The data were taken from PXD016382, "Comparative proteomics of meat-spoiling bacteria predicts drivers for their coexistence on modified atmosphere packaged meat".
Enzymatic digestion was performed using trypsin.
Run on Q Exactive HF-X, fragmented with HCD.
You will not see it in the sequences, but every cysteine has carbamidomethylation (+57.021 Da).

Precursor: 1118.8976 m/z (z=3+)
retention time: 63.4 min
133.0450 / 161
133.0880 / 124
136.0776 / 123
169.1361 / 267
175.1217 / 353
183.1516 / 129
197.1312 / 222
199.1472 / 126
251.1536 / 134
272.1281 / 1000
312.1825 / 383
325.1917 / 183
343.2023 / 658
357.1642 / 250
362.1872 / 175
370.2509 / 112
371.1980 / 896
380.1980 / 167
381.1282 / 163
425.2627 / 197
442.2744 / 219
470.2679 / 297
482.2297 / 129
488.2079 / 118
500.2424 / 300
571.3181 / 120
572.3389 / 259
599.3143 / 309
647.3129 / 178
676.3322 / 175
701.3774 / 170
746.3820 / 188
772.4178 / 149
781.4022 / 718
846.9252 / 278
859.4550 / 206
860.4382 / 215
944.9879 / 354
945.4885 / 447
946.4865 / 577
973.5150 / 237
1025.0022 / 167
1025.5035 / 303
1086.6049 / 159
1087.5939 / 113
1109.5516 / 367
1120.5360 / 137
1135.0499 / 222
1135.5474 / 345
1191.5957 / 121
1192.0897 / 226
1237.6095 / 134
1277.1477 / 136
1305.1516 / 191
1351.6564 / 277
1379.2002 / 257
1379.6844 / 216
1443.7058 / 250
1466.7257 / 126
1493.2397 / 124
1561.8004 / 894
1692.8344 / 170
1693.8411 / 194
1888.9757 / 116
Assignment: VGDVVEFGGLLGYCPVMPINQYSSAEFIHR
Probability: 0.99
Calculated monoisotopic mass: 3353.6213 Da; Mass error: +14.8 ppm; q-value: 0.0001; From protein: UPF0210 protein BTBSAS_10170 (BTBSAS_10170, A0A1D2KX52); Species: Brochothrix thermosphacta; Neutral mass: 3353.671 Da
Peak identities:
133.0450: imm. C(cam)
136.0776: imm. Y
169.1361: int PV-CO
175.1217: y1
197.1312: int PV
199.1472: int VV
251.1536: int IH
272.1281: b3
312.1825: y2
325.1917: int PIN
343.2023: a4
357.1642: int CPV
371.1980: b4
381.1282: int GYC
425.2627: y3
442.2744: a5
470.2679: b5
488.2079: int CPVM
571.3181: a6
572.3389: y4
599.3143: b6
676.3322: y11(2+)
701.3774: y5
746.3820: b7
772.4178: y6
781.4022: y13(2+)
846.9252: y14(2+)
859.4550: y7
944.9879: y16(2+)
945.4885: y16(2+) isotope
946.4865: y8
973.5150: b10
1025.0022: y17(2+)
1025.5035: y17(2+) isotope
1086.6049: b11
1109.5516: y9
1135.0499: y19(2+)
1135.5474: y19(2+) isotope
1191.5957: y20(2+)
1192.0897: y20(2+) isotope
1237.6095: y10
1305.1516: y23(2+)
1351.6564: y11
1466.7257: b14
1561.8004: y13
1692.8344: y14
1693.8411: y14 isotope
1888.9757: y16